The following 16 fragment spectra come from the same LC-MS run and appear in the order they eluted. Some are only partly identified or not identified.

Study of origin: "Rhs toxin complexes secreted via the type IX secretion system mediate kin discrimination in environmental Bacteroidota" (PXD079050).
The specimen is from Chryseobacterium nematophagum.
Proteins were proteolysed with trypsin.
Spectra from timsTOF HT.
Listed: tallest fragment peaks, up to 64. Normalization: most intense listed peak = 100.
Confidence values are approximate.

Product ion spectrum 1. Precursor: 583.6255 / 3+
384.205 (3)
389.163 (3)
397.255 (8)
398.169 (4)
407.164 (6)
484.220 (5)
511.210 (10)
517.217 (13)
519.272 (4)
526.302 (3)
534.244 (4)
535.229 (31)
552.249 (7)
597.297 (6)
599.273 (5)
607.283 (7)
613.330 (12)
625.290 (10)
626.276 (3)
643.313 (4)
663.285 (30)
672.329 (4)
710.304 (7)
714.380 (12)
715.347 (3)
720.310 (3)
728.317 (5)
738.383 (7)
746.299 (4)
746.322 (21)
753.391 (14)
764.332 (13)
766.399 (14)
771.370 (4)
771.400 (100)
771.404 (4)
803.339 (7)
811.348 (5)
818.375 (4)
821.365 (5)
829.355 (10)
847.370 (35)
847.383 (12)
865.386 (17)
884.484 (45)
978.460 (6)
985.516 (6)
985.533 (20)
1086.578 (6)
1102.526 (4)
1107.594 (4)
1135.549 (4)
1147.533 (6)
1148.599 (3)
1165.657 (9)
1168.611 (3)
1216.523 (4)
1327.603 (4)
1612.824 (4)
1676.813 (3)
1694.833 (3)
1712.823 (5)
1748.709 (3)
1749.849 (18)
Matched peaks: 397.255 [y3 +HLK], 526.302 [y4 +E], 613.330 [y5 +S], 714.380 [y6 +T], 771.400 [y7 +G], 884.484 [y8 +I], 985.533 [y9 +T], 1086.578 [y10 +T], 407.164 [b4], 535.229 [b5 +Q], 663.285 [b6 +Q], 764.332 [b7 +T], 865.386 [b8 +T], 978.460 [b9 +I], 753.391 [y7-18], 389.163 [b4-18], 517.217 [b5-18], 746.322 [b7-18], 847.370 [b8-18], 398.169 [internal PN[Deamidated]GQ]
Plausible peptides:
  HPN[Deamidated]GQQTTIGTSEHLK - favoured
  HPNGQ[Deamidated]QTTIGTSEHLK - outside chance
Too few site-determining ions to place the modification firmly.
Precursor neutral mass: 1747.855 Da

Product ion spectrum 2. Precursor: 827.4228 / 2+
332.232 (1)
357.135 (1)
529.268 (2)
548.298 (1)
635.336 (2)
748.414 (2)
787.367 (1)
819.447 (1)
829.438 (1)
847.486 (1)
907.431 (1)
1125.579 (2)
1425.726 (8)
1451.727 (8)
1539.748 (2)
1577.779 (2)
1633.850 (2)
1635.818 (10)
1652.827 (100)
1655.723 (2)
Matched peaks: 332.232 [y3 +KGK], 635.336 [y6 +TSD], 748.414 [y7 +L], 847.486 [y8 +V], 1125.579 [y10 +YN[Deamidated]], 1425.726 [y13 +GKD], 529.268 [b5]
Plausible peptides:
  IDGKDYN[Deamidated]VLTSDKGK - probable
PTMs: deamidation on N7
Mass error: +3.2 ppm
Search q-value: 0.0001
Precursor neutral mass: 1652.831 Da

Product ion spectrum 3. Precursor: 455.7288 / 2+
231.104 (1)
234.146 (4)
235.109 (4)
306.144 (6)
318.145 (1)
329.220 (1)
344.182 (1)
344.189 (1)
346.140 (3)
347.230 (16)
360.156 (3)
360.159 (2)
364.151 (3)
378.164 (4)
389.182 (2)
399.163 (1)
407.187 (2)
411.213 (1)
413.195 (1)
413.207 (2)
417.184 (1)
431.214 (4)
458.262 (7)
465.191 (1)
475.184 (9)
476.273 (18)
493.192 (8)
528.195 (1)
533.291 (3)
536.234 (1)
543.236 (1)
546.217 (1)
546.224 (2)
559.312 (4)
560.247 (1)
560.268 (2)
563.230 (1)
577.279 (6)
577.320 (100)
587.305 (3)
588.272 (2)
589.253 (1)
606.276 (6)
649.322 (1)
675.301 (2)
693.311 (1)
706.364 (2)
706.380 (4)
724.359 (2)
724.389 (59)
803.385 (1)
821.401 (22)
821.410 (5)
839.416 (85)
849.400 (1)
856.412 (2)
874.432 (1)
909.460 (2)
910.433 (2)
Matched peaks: 234.146 [y2 +SK], 347.230 [y3 +I], 476.273 [y4 +E], 577.320 [y5 +T], 724.389 [y6 +F], 839.416 [y7 +D], 329.220 [y3-18], 458.262 [y4-18], 559.312 [y5-18], 706.380 [y6-18], 821.401 [y7-18], 546.217 [b5-18], 306.144 [a3], 344.182 [internal TEI], 346.140 [internal DFT-18], 360.156 [internal FTE-18], 364.151 [internal DFT], 378.164 [internal FTE], 431.214 [internal TEIS], 493.192 [internal DFTE]
Plausible peptides:
  ADFTEISK - uncertain
  AFDTEISK - outside chance
The peaks leave doubt about the order of one residue pair.
Precursor neutral mass: 909.443 Da

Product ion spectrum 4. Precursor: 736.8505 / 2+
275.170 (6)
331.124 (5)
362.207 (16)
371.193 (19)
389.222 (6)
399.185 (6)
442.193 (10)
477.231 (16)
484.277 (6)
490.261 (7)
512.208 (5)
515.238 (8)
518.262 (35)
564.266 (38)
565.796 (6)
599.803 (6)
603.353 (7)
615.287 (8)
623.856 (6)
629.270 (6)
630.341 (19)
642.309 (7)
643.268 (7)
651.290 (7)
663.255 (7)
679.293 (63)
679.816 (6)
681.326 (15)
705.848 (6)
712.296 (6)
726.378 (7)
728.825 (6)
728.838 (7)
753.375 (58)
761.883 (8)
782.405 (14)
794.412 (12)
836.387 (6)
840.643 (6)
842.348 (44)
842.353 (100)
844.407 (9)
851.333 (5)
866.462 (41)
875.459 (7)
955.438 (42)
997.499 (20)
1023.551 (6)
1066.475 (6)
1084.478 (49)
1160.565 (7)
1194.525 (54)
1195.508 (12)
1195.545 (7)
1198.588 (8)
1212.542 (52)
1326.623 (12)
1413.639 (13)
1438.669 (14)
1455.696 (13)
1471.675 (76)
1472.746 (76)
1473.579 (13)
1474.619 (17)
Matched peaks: 275.170 [y2 +QK], 753.375 [y6], 866.462 [y7 +I], 997.499 [y8 +M], 1198.588 [y10 +SN], 599.803 [y10^2], 1471.675 [prec]
Plausible peptides:
  GSESNMISEYVQK via the M+1 peak - favoured
Precursor neutral mass: 1471.686 Da (M+1 peak)

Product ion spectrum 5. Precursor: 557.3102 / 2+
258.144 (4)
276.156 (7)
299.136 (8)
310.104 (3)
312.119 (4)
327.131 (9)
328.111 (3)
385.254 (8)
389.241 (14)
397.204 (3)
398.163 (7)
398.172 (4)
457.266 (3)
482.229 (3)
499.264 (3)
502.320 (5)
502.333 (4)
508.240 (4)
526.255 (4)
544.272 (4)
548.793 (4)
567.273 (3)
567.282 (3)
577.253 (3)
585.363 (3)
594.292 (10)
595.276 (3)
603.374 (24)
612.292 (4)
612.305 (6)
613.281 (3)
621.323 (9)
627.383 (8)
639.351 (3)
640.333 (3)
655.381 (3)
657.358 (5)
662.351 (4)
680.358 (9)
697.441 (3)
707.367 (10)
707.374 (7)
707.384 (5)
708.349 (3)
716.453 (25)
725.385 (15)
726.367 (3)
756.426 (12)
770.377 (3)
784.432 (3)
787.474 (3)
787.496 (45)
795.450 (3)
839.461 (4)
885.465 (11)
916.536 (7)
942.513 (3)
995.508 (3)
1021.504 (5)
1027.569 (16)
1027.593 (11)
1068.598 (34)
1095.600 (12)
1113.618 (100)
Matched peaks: 276.156 [y2 +EK], 389.241 [y3 +I], 502.320 [y4 +I], 603.374 [y5 +T], 716.453 [y6 +L], 787.496 [y7 +A], 916.536 [y8 +E], 327.131 [b3 +NT[Dehydrated]E], 612.305 [b6 +ALT], 725.385 [b7 +I], 258.144 [y2-18], 585.363 [y5-18], 310.104 [b3-17], 594.292 [b6-18], 595.276 [b6-17], 707.374 [b7-18], 299.136 [a3], 1113.618 [prec], 457.266 [internal TIIE]
Plausible peptides:
  NT[Dehydrated]EALTIIEK - probable
PTMs: dehydration on T2
Mass error: -1.7 ppm
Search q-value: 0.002
Precursor neutral mass: 1112.606 Da

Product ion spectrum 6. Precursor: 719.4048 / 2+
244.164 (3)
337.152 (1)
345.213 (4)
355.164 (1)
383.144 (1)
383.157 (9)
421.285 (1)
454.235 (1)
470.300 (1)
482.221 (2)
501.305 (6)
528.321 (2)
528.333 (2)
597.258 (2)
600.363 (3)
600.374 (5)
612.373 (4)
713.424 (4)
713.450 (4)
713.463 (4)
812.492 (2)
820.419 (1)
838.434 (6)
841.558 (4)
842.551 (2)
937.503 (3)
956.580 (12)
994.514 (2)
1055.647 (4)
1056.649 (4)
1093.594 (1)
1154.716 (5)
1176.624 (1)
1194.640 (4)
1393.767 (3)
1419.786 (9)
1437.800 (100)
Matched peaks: 244.164 [y2 +PK], 345.213 [y3 +T], 501.305 [y5 +GV], 600.374 [y6 +V], 713.450 [y7 +L], 841.558 [y8 +K], 421.285 [y8^2], 956.580 [y9 +D], 1055.647 [y10 +V], 528.321 [y10^2], 1154.716 [y11 +V], 383.157 [b4], 482.221 [b5 +V], 597.258 [b6 +D], 838.434 [b8 +KL], 937.503 [b9 +V], 994.514 [b10 +G], 1093.594 [b11 +V], 1194.640 [b12 +T], 820.419 [b8-18], 1176.624 [b12-18], 355.164 [a4], 1437.800 [prec], 1056.649 [y10 isotope]
Plausible peptides:
  N[Ammonia-loss]GEVVDKLVGVTPK - favoured
Precursor neutral mass: 1436.795 Da

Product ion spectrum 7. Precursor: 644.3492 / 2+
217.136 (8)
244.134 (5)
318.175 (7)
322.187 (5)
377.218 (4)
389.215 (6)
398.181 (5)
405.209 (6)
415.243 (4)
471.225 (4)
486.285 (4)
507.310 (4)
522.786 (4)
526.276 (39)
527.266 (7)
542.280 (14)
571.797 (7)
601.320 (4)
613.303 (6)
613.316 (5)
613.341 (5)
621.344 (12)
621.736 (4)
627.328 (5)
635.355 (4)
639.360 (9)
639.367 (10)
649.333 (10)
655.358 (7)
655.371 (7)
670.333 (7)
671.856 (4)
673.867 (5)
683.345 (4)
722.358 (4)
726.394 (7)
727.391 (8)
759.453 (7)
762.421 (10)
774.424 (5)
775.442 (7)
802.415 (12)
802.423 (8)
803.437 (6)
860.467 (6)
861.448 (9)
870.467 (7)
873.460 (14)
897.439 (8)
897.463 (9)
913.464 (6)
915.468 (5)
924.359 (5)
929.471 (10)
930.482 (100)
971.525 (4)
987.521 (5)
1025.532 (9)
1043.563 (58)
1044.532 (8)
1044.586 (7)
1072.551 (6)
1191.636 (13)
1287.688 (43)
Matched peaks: 318.175 [y3 +GNK], 389.215 [y4 +A], 526.276 [y5 +H], 639.360 [y6 +I], 802.423 [y7 +Y], 873.460 [y8 +A], 930.482 [y9 +G], 1043.563 [y10 +L], 649.333 [b6], 762.421 [b7 +I], 913.464 [y9-17], 217.136 [a2], 621.344 [a6], 1287.688 [prec], 322.187 [internal IHA]
Plausible peptides:
  PFLGAYIHAGNK - secure
PTMs: none
Mass error: +5.2 ppm
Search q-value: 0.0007
Precursor neutral mass: 1286.684 Da
Specificity: one end was not made by the enzyme

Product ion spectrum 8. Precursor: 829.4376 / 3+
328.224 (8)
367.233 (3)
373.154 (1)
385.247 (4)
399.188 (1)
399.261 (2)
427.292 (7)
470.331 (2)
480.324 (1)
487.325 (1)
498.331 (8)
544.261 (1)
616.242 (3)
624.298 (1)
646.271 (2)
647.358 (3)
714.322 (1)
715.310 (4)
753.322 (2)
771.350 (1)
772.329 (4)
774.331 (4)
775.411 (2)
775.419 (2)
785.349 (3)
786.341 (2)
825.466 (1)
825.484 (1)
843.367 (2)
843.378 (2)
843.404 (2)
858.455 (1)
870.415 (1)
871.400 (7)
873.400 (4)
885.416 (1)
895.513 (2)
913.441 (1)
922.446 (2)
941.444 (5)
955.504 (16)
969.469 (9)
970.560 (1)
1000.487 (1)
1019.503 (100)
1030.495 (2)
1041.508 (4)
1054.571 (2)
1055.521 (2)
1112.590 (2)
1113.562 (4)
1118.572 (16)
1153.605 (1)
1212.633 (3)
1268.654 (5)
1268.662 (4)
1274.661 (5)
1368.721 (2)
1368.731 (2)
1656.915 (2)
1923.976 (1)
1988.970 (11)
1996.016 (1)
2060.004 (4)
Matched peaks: 487.325 [y4], 647.358 [y5 +C[Carbamidomethyl]], 775.411 [y6 +Q], 922.446 [y7 +M[Oxidation]], 1019.503 [y8 +P], 1118.572 [y9 +V], 1274.661 [y11 +GV], 1988.970 [y18], 2060.004 [y19 +A], 1030.495 [y19^2], 328.224 [b3 +TLI], 427.292 [b4 +V], 498.331 [b5 +A], 825.466 [b8 +PQ[Deamidated]T], 1113.562 [b11 +AGC[Carbamidomethyl]], 1212.633 [b12 +V], 1368.721 [b14 +GV], 858.455 [y7-64], 955.504 [y8-64], 1054.571 [y9-64], 480.324 [b5-18], 470.331 [a5], 373.154 [internal PM[Oxidation]Q], 399.188 [internal APQ[Deamidated]T], 616.242 [internal PQ[Deamidated]TAGC[Carbamidomethyl]], 646.271 [internal PM[Oxidation]QC[Carbamidomethyl]L], 774.331 [internal PM[Oxidation]QC[Carbamidomethyl]LQ]
Plausible peptides:
  TLIVAPQ[Deamidated]TAGC[Carbamidomethyl]VGVVPM[Oxidation]QC[Carbamidomethyl]LQVK - probable
PTMs: deamidation on Q7, carbamidomethylation on C11, oxidation on M17 and carbamidomethylation on C19
Mass error: +6.7 ppm
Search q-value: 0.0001
Precursor neutral mass: 2485.291 Da

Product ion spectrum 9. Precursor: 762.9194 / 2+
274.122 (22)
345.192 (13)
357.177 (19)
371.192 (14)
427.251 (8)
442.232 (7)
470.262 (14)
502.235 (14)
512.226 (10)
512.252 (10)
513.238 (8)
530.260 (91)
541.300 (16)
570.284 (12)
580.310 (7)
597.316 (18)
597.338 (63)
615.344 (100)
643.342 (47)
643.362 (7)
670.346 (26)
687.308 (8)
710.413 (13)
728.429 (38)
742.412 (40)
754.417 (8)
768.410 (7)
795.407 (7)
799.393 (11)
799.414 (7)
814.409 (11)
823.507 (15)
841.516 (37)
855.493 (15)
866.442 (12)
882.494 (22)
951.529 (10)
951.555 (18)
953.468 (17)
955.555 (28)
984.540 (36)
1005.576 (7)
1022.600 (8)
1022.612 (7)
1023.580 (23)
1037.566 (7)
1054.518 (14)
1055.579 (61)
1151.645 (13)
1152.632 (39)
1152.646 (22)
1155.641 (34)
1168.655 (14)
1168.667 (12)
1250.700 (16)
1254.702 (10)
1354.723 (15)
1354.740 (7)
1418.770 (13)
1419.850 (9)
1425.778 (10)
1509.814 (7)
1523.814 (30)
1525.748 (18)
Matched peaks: 530.260 [y5], 643.342 [y6 +L], 742.412 [y7 +V], 855.493 [y8 +I], 984.540 [y9 +E], 1055.579 [y10 +A], 1168.655 [y11 +I], 1354.723 [y13 +GE], 357.177 [b4], 470.262 [b5 +I], 541.300 [b6 +A], 670.346 [b7 +E], 882.494 [b9 +IV], 513.238 [y5-17], 1037.566 [y10-18], 1151.645 [y11-17], 371.192 [internal GEIA]
Plausible peptides:
  AVGEIAEIVLPN[Deamidated]GNK - favoured
  AVGEIAEIVLPNGN[Deamidated]K - outside chance
Too few site-determining ions to place the modification firmly.
Precursor neutral mass: 1523.824 Da

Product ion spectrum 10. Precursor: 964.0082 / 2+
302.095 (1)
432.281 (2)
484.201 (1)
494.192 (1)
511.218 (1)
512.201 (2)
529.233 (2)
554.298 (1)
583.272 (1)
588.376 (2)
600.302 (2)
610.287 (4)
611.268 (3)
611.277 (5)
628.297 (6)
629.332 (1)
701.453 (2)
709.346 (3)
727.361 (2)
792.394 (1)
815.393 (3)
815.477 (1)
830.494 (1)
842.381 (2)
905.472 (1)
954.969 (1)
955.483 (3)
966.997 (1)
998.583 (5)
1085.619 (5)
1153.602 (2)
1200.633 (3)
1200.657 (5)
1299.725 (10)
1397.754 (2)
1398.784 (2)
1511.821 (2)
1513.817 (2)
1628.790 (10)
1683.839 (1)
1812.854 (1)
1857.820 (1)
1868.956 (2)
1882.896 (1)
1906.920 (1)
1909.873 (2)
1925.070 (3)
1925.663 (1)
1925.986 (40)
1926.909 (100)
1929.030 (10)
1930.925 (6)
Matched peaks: 432.281 [y4], 588.376 [y6 +GV], 701.453 [y7 +I], 830.494 [y8 +E], 998.583 [y10 +PA], 1085.619 [y11 +S], 1200.657 [y12 +D], 1299.725 [y13 +V], 1398.784 [y14 +V], 302.095 [b3 +EN[Deamidated]G], 529.233 [b5 +IN], 628.297 [b6 +V], 727.361 [b7 +V], 842.381 [b8 +D], 511.218 [b5-18], 512.201 [b5-17], 610.287 [b6-18], 611.268 [b6-17], 709.346 [b7-18], 600.302 [a6], 955.483 [prec-17^2]
Plausible peptides:
  EN[Deamidated]GINVVDSPAEIGVTIAK - probable
  ENGIN[Deamidated]VVDSPAEIGVTIAK - outside chance
Too few site-determining ions to place the modification firmly.
PTMs: deamidation on N2
Mass error: +3.8 ppm
Precursor neutral mass: 1926.002 Da

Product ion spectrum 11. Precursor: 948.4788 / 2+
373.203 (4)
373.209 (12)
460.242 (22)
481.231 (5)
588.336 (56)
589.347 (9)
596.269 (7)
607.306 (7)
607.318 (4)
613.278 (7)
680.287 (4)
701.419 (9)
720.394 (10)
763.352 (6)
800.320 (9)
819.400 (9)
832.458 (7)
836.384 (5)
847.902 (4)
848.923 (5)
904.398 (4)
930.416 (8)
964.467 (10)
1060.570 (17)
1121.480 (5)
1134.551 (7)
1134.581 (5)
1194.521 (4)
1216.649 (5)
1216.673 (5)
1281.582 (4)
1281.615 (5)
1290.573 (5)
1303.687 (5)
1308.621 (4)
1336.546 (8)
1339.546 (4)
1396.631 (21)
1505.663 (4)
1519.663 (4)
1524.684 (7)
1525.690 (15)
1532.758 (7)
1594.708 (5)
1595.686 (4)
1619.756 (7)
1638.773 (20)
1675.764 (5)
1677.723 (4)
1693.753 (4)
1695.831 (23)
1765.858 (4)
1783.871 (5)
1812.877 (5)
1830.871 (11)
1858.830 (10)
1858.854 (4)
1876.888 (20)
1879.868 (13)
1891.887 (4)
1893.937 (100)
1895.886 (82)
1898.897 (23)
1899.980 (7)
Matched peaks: 588.336 [y6], 701.419 [y7 +I], 832.458 [y8 +M], 1060.570 [y10 +LD], 1216.649 [y12 +GV], 1303.687 [y13 +S], 1532.758 [y15 +N[Deamidated]N], 1695.831 [y16 +Y], 680.287 [b6], 836.384 [b8 +GV], 1308.621 [b12]
Plausible peptides:
  ISYN[Deamidated]NSGVLDMIPGSTVK - uncertain
  ISYNN[Deamidated]SGVLDMIPGSTVK - outside chance
Too few site-determining ions to place the modification firmly.
Precursor neutral mass: 1894.943 Da

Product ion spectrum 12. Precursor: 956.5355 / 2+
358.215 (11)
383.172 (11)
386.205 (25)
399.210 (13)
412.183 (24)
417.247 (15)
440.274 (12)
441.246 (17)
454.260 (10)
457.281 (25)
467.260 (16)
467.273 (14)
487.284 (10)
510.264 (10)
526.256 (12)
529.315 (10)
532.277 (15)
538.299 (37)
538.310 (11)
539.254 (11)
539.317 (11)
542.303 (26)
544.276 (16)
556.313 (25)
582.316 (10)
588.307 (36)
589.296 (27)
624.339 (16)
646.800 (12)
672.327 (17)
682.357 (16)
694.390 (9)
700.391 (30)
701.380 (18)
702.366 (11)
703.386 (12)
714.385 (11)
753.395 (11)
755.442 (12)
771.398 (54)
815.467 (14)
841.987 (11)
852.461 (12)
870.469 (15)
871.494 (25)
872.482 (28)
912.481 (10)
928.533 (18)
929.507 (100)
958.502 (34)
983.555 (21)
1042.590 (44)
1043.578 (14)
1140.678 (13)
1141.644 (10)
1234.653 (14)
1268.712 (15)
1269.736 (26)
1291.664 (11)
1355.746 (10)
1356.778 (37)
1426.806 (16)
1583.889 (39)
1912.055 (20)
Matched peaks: 417.247 [y4], 532.277 [y5 +N[Deamidated]], 589.296 [y6 +G], 702.366 [y7 +L], 815.467 [y8 +I], 872.482 [y9 +G], 929.507 [y10 +G], 1042.590 [y11 +I], 1141.644 [y12 +V], 1269.736 [y14 +GA], 714.385 [y16^2 +AS], 1583.889 [y18 +GV], 841.987 [y19^2 +V], 386.205 [b5], 556.313 [b7 +VA], 771.398 [b10 +SGA], 870.469 [b11 +V], 983.555 [b12 +I], 912.481 [y10-17], 467.260 [b6-18], 538.299 [b7-18], 682.357 [b9-18], 753.395 [b10-18], 852.461 [b11-18], 1912.055 [prec]
Plausible peptides:
  GTAVGVASGAVIGGILGN[Deamidated]NVGK - probable
  GTAVGVASGAVIGGILGNN[Deamidated]VGK - outside chance
Too few site-determining ions to place the modification firmly.
PTMs: deamidation on N18
Mass error: +7.3 ppm
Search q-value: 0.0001
Precursor neutral mass: 1911.056 Da

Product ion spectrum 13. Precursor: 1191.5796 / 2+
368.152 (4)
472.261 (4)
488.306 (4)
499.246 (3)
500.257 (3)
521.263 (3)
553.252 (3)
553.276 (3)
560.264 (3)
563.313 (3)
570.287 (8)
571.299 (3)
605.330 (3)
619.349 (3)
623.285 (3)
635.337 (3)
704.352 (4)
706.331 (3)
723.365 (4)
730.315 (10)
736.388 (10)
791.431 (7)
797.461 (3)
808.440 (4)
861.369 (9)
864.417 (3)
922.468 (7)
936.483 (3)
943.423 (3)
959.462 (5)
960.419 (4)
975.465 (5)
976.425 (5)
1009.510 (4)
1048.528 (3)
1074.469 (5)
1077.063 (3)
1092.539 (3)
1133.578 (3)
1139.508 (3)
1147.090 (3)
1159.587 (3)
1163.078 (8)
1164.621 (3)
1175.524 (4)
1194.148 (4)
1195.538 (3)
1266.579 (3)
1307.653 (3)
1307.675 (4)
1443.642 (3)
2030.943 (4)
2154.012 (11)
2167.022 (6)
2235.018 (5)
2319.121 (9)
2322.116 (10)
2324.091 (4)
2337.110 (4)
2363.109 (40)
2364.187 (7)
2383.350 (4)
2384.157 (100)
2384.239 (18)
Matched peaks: 488.306 [y4], 619.349 [y5 +M], 791.431 [y7 +AT], 1009.510 [y9 +AM[Oxidation]], 1307.675 [y13], 499.246 [b5], 570.287 [b6 +A], 730.315 [b7 +C[Carbamidomethyl]], 861.369 [b8 +M], 960.419 [b9 +V], 1074.469 [b10 +N], 2235.018 [b22], 553.252 [b6-17]
Plausible peptides:
  LDGNVAC[Carbamidomethyl]MVNGAGLAM[Oxidation]ATMDIIK via the M+1 peak - favoured
  LDGNVAC[Carbamidomethyl]MVNGAGLAMATM[Oxidation]DIIK via the M+1 peak - outside chance
Too few site-determining ions to place the modification firmly.
Precursor neutral mass: 2381.145 Da (M+1 peak)

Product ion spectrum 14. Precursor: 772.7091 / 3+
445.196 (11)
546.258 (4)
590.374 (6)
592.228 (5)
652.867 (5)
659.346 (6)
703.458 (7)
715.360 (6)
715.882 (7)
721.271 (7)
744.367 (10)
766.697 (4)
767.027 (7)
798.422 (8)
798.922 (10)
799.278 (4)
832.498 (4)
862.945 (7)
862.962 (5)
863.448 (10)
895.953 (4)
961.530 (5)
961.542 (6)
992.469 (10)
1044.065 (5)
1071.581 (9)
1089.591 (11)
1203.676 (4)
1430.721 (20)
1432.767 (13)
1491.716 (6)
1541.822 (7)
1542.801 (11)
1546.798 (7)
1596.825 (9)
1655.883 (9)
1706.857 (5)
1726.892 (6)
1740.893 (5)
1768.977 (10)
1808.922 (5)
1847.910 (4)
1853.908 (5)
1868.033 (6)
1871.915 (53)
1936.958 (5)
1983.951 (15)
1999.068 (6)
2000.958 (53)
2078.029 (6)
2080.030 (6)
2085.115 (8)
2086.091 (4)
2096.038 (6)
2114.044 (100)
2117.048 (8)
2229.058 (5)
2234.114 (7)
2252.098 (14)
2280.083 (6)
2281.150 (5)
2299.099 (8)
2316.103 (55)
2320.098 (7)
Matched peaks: 590.374 [y5], 703.458 [y6 +L], 832.498 [y7 +E], 961.542 [y8 +E], 1089.591 [y9 +Q], 1432.767 [y12 +ETL], 798.422 [y13^2 +Y], 862.945 [y14^2 +Q[Deamidated]], 1871.915 [y15 +M[Oxidation]], 2000.958 [y16 +E], 2114.044 [y17 +L], 2229.058 [y18 +D], 445.196 [b4], 592.228 [b5 +M[Oxidation]], 721.271 [b6 +Q[Deamidated]], 1071.581 [y9-18], 1706.857 [y14-18], 1853.908 [y15-18], 1936.958 [y16-64], 1983.951 [y16-17], 992.469 [y16-17^2], 2096.038 [y17-18], 766.697 [prec-18^3], 767.027 [prec-17^3], 2316.103 [prec], 798.922 [y13^2 isotope], 863.448 [y14^2 isotope]
Plausible peptides:
  SDLEM[Oxidation]Q[Deamidated]YETLQEELMALKK - probable
PTMs: oxidation on M5 and deamidation on Q6
Mass error: +6.1 ppm
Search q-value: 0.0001
Precursor neutral mass: 2315.105 Da

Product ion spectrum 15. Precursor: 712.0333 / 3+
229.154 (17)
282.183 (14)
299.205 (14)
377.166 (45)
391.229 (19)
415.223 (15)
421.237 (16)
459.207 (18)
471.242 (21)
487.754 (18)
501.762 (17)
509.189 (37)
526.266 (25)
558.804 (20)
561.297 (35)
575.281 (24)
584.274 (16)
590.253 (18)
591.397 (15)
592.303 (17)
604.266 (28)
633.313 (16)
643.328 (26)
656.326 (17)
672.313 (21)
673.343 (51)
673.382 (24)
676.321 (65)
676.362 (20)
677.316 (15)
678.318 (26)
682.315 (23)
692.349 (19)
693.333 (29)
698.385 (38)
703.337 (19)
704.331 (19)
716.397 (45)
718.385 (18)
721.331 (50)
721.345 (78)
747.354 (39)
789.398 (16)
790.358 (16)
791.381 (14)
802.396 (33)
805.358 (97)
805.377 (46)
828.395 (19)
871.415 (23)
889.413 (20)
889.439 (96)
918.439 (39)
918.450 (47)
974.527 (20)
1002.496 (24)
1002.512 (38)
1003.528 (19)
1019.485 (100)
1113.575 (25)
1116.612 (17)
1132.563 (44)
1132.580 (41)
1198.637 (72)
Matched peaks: 676.321 [y6], 889.439 [y8 +GR], 1002.512 [y9 +I], 501.762 [y9^2], 1019.485 [b8], 1132.563 [b9 +I], 229.154 [y2-17], 415.223 [y4-17], 871.415 [y8-18], 643.328 [b11-17^2]
Plausible peptides:
  YDQ[Deamidated]DRNLIIIGREDGEVK - outside chance
  YDQDRN[Deamidated]LIIIGREDGEVK - outside chance
Too few site-determining ions to place the modification firmly.
Precursor neutral mass: 2133.078 Da

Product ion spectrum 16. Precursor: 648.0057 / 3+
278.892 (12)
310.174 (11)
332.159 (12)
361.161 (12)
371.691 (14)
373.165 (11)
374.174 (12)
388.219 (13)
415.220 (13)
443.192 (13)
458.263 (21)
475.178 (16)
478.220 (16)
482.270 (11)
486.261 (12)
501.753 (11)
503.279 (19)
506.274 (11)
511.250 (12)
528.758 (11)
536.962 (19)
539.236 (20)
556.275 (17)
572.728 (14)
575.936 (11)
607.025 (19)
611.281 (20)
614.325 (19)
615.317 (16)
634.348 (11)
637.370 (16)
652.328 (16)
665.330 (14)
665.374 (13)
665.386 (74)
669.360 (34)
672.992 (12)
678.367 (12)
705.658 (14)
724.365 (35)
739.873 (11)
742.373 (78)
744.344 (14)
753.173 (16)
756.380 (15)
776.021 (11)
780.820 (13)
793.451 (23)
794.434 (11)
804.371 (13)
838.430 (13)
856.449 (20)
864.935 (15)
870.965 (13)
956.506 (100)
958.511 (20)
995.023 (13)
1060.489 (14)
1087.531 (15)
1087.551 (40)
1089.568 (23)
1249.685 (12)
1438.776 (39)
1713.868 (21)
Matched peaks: 310.174 [y2 +YK], 665.386 [y5 +LLE], 793.451 [y6 +Q], 956.506 [y7 +Y], 1087.551 [y8 +M], 415.220 [b4], 486.261 [b5 +A], 614.325 [b6 +Q], 742.373 [b7 +Q], 388.219 [y6-18^2], 724.365 [b7-18], 838.430 [b8-17], 458.263 [a5], 443.192 [internal DAQQ]
Plausible peptides:
  SVIDAQQLMYQLLEYK - favoured
  SVIDAQQLM[Oxidation]FQLLEYK - outside chance
Different peptides fit this precursor.
Precursor neutral mass: 1940.995 Da